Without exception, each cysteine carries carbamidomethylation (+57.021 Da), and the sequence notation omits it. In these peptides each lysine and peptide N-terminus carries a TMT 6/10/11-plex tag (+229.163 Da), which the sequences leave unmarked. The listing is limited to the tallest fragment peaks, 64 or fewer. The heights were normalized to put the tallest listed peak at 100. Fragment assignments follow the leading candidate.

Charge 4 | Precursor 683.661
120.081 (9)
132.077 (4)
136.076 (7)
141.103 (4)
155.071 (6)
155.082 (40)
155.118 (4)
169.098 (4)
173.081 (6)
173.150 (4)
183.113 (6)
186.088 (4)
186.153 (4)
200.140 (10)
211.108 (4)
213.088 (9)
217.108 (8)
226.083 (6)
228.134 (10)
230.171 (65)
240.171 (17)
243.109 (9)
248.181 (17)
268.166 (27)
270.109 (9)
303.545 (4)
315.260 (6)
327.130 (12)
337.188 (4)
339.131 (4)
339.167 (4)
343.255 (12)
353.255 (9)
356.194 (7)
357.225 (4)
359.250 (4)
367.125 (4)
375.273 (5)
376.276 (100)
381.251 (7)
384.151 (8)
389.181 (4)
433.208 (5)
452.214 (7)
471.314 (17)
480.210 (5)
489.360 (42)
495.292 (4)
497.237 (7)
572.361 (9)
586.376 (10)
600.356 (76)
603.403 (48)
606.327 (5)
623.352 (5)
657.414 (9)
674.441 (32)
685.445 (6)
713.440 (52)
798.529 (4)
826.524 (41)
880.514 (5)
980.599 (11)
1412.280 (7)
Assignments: 155.082 is int(PG); 186.088 is int(AN); 200.140 is int(IN-CO); 213.088 is int(PD); 228.134 is int(IN); 230.171 is whole tag; 243.109 is int(NQ); 268.166 is int(LPG); 270.109 is int(GPD); 315.260 is a(1)+; 327.130 is int(PDN); 343.255 is b(1)+; 356.194 is int(INQ); 359.250 is y(1)-NH3+; 376.276 is y(1)+; 381.251 is int(LLPG); 384.151 is int(GPDN); 471.314 is b(2)+; 489.360 is y(2)+; 495.292 is int(PGIIN); 572.361 is a(3)+; 586.376 is y(3)-NH3+; 600.356 is b(3)+; 603.403 is y(3)+; 623.352 is int(PGIINQ); 657.414 is y(4)-NH3+; 674.441 is y(4)+; 685.445 is a(4)+; 713.440 is b(4)+; 798.529 is a(5)+; 826.524 is b(5)+; 980.599 is b(7)+
Hits:
#1 LQELLPGIINQLGPDNLANLK (very strong)
Mods: only the fixed ones; Elemental formula: C118[13C]8H213N29[15N]2O35; Calculated mass: 2730.6049 Da; Species: Emiliania huxleyi; Precursor neutral mass: 2730.615 Da; Residues the ladder does not order: P6-G7, I8-L17

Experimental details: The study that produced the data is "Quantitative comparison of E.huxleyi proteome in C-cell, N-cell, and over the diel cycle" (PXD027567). The analysed material came from Emiliania huxleyi. Protein digestion was performed with trypsin. Peptides were fragmented with HCD and the spectra were recorded on Q Exactive HF.